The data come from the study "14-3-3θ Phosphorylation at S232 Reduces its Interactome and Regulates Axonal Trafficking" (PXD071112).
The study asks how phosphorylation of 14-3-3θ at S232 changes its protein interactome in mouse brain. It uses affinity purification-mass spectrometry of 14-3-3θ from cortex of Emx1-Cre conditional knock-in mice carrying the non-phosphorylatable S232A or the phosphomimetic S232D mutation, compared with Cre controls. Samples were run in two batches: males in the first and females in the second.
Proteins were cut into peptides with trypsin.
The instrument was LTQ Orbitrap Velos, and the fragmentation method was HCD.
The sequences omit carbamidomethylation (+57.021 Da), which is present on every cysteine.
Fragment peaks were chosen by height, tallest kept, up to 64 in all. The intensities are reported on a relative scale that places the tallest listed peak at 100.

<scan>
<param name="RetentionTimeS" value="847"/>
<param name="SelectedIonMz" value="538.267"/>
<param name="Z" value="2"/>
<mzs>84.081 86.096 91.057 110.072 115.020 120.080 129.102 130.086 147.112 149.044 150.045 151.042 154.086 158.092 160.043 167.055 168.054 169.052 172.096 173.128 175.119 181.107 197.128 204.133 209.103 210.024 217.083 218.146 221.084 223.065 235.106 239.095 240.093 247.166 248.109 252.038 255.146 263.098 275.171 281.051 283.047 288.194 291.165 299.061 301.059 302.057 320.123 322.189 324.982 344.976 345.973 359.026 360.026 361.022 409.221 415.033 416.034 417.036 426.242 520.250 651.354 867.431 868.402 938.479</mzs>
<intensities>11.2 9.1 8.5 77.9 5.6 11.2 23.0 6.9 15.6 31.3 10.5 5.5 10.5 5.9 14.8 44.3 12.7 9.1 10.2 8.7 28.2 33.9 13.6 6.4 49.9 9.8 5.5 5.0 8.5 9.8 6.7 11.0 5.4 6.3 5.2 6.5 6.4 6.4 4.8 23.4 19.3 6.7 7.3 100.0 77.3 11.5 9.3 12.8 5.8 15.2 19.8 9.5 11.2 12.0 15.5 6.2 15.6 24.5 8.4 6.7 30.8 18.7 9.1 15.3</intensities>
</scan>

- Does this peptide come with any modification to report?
  No.

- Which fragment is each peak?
  y1 at 175.119, y4 at 426.242, y6 at 651.354, y8 at 867.431, y9 at 938.479, b2 at 209.103, y1-NH3 at 158.092, y2-NH3 at 255.146, y4-NH3 at 409.221, a2 at 181.107, imm H at 110.072

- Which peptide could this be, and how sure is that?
  * HASEPQPGPR, probability 0.99

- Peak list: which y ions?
  y1, y4, y6, y8 and y9.